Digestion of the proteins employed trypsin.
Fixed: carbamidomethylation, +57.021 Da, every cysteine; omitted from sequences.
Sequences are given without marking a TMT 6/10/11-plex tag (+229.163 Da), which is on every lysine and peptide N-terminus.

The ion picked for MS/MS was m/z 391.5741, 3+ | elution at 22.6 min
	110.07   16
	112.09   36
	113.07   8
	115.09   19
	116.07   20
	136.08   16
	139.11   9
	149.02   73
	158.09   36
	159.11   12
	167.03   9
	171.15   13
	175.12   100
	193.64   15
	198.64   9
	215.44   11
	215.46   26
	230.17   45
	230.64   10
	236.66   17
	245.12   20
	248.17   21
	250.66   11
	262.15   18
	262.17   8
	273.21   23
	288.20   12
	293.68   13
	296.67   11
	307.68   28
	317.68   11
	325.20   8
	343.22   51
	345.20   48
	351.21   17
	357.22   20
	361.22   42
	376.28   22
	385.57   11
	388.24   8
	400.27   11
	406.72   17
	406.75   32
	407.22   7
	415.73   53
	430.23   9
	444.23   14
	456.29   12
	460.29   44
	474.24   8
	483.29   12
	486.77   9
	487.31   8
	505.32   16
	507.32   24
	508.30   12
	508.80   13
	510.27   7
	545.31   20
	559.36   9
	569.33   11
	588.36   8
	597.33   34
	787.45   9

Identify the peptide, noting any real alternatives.
RNNVVVSR (prob. 99%)

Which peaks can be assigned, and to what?
immonium R-NH3 (112.09), y1-NH3 (158.09), y1 (175.12), b1 2+ (193.64), intact tag (230.17), y2-NH3 (245.12), b2 2+ (250.66), y2 (262.15), b3 2+ (307.68), b4 2+ (357.22), y3 (361.22), prec-H2O 3+ (385.57), b5 2+ (406.75), b6 2+ (456.29), y4 (460.29), b2-NH3 (483.29), y5 (559.36), b3-NH3 (597.33), y7 (787.45)